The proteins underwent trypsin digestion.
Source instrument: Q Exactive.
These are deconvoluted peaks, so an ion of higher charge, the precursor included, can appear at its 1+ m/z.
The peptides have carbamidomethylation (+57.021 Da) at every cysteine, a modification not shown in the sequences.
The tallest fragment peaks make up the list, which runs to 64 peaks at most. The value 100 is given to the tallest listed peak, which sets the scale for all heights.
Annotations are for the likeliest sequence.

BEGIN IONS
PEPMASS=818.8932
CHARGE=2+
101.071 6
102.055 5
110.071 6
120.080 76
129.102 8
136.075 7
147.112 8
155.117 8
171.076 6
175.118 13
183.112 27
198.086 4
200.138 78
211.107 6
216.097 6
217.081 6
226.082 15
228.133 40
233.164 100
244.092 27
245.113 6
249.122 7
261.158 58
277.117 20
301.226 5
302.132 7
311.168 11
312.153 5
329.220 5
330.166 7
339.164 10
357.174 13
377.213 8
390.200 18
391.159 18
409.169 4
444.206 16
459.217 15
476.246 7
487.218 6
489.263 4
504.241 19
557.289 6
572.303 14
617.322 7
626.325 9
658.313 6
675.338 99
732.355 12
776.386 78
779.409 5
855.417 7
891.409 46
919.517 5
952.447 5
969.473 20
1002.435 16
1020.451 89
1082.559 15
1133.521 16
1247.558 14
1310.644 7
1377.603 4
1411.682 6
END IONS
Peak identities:
  102.06 imm E
  120.08 imm F
  175.12 y1+
  198.09 NT-H2O internal
  200.14 NI-CO internal
  216.10 NT internal
  217.08 DT internal
  226.08 EN-H2O internal
  228.13 NI internal
  233.16 a2+
  244.09 EN internal
  249.12 FE-CO internal
  261.16 b2+
  277.12 FE internal
  339.16 ENI-H2O internal
  357.17 ENI internal
  377.21 y3+
  390.20 b3+
  391.16 FEN internal
  476.25 a4+
  487.22 b4-NH3+
  504.24 b4+
  617.32 b5+
  658.31 y6-NH3+
  675.34 y6+
  776.39 y7+
  891.41 y8+
  1002.44 y9-H2O+
  1020.45 y9+
First choice: LFENIEDTPSNTTR, very high
Modifications: none
Calculated monoisotopic mass: 1635.7740 Da
Precursor error: -1.3 ppm
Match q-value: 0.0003
Neutral mass: 1635.772 Da
Stretches of unproven order: L1-F2, P9-N11